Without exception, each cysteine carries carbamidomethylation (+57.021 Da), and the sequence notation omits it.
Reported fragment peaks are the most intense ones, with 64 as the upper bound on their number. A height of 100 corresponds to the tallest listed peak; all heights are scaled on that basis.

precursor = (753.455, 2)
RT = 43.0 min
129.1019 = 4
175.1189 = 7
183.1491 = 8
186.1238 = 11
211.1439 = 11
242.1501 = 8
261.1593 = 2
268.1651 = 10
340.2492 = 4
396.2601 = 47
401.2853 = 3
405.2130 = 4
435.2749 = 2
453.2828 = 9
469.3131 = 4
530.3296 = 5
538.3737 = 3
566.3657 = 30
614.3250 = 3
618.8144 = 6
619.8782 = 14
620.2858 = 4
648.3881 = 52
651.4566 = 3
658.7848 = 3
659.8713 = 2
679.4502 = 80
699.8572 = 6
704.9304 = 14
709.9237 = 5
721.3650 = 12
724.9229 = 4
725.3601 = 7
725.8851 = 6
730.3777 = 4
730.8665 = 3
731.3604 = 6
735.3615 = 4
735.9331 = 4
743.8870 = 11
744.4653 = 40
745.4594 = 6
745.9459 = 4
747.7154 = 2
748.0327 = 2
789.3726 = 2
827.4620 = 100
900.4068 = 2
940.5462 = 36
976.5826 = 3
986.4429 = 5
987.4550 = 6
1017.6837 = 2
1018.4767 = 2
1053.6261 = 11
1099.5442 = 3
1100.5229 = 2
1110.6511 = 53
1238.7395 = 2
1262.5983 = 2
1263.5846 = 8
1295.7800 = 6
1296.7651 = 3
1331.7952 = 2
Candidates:
  PLGKGLLPAEELIR (99%)
Modified residues: none
Elemental formula: C69H120N18O19
Cleavages seen: 10 of 13
Annotated peaks: y1 (175.1189), y3 (401.2853), y4 (530.3296), y7 (827.4620), y8 (940.5462), y9 (1053.6261), y10 (1110.6511), y11 (1238.7395), y11++ (619.8782), y12++ (648.3881), y13++ (704.9304), b2 (211.1439), b3 (268.1651), b4 (396.2601), b5 (453.2828), b6 (566.3657), b7 (679.4502), b10 (976.5826), b13 (1331.7952), b5-H2O (435.2749), a2 (183.1491), a6 (538.3737), a7 (651.4566), GK internal (186.1238)

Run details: The sample: run type: standard. Note that fragmentation was by HCD. The sample consists of synthetic peptides.